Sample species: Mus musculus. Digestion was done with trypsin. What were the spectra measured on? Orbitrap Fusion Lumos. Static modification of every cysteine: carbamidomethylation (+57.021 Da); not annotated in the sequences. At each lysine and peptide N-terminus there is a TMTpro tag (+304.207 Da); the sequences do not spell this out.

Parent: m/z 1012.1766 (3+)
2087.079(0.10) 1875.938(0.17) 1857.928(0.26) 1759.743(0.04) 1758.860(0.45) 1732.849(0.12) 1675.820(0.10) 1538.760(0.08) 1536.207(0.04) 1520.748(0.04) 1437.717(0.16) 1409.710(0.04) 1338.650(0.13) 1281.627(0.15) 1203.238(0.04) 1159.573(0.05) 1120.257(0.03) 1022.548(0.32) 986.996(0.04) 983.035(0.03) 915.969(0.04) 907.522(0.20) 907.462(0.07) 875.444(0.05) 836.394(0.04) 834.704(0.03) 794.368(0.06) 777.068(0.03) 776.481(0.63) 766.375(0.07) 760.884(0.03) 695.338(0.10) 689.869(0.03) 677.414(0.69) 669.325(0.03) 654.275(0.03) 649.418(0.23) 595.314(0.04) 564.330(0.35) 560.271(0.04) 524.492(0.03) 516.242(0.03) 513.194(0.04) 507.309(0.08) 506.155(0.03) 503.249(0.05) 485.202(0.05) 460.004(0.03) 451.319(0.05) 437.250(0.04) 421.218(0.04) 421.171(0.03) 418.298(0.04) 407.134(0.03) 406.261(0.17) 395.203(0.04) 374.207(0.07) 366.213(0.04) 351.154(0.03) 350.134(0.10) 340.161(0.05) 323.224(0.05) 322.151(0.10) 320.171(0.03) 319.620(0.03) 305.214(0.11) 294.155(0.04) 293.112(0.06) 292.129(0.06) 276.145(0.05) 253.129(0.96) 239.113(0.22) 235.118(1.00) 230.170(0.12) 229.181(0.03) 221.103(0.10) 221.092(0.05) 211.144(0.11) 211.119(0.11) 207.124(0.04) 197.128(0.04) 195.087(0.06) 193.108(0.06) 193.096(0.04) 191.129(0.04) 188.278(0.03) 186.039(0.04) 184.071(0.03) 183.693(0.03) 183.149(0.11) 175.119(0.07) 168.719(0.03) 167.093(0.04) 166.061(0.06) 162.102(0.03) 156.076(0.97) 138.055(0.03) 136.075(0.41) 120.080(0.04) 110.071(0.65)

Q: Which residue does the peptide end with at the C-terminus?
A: H (histidine).

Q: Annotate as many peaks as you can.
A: 110.071 is H immonium | 136.075 is Y immonium | 156.076 is y1 | 183.149 is internal PI-CO | 193.096 is internal GY-CO | 197.128 is internal VP | 211.119 is internal TH-CO | 211.144 is internal PI | 221.092 is internal GY | 221.103 is internal TH-H2O | 235.118 is y2-H2O | 239.113 is internal TH | 253.129 is y2 | 292.129 is internal GYA | 293.112 is internal YE | 305.214 is cleaved tag | 322.151 is internal THT-H2O | 340.161 is internal THT | 350.134 is internal YEG | 366.213 is y3 | 374.207 is internal PIY | 395.203 is internal GVTH | 406.261 is b1 | 421.171 is internal EGYA | 437.250 is y4 | 503.249 is internal PIYE | 507.309 is b2 | 513.194 is internal YEGY | 560.271 is internal PIYEG | 564.330 is b3 | 649.418 is a4 | 677.414 is b4 | 776.481 is b5 | 907.522 is b6 | 986.996 is b17²⁺ | 1022.548 is b7 | 1159.573 is y10 | 1281.627 is b10 | 1338.650 is b11 | 1437.717 is b12 | 1520.748 is b13-H2O | 1538.760 is b13 | 1675.820 is b14 | 1758.860 is b15-H2O | 1857.928 is b16-H2O | 1875.938 is b16

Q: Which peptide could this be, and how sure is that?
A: TTGIVMDSGDGVTHTVPIYEGYALPH
Confidence: 99%